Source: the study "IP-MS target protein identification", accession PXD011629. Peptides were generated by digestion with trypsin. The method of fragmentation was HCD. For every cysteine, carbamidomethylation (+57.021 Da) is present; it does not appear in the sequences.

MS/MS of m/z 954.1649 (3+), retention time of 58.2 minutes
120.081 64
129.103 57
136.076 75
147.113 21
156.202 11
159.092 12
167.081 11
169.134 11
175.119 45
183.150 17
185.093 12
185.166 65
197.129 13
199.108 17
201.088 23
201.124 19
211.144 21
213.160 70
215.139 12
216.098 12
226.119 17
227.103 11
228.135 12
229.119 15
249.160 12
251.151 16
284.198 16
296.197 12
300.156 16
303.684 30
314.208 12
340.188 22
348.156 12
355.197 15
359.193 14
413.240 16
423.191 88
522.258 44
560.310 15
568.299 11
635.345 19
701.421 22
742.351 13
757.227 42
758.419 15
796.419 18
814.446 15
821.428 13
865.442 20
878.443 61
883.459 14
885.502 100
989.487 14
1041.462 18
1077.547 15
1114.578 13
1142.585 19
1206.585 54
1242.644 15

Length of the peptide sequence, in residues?
Residue count: 25.

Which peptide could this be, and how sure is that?
1. LVAEFPEKEAQLSLVEAQGWLVM(ox)EK	very strong

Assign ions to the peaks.
147.113 = y1 +K; 423.191 = y3 +M(ox)E; 522.258 = y4 +V; 635.345 = y5 +L; 821.428 = y6 +W; 878.443 = y7 +G; 1077.547 = y9 +AQ; 1206.585 = y10 +E; 213.160 = b2 +LV; 284.198 = b3 +A; 413.240 = b4 +E; 560.310 = b5 +F; 1114.578 = b10; 1242.644 = b11 +Q; 129.103 = y1-H2O; 359.193 = y3-CH4SO; 814.446 = y7-CH4SO; 989.487 = y8-NH3; 865.442 = y15-NH3++; 1142.585 = y20-NH3++; 185.166 = a2; 199.108 = internal-PE-CO; 201.088 = internal-AE; 201.124 = internal-LS; 227.103 = internal-PE; 229.119 = internal-VE; 296.197 = internal-LSL-H2O; 300.156 = internal-VAE; 314.208 = internal-LSL; 348.156 = internal-AEF; 355.197 = internal-PEK; 120.081 = F immonium; 159.092 = W immonium

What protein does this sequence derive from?
Nesprin-3 (SYNE3, Q6ZMZ3, Homo sapiens), residues 693 to 717.

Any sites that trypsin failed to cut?
Yes: after K8 (1 in all).

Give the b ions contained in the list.
b2, b3, b4, b5, b10 and b11.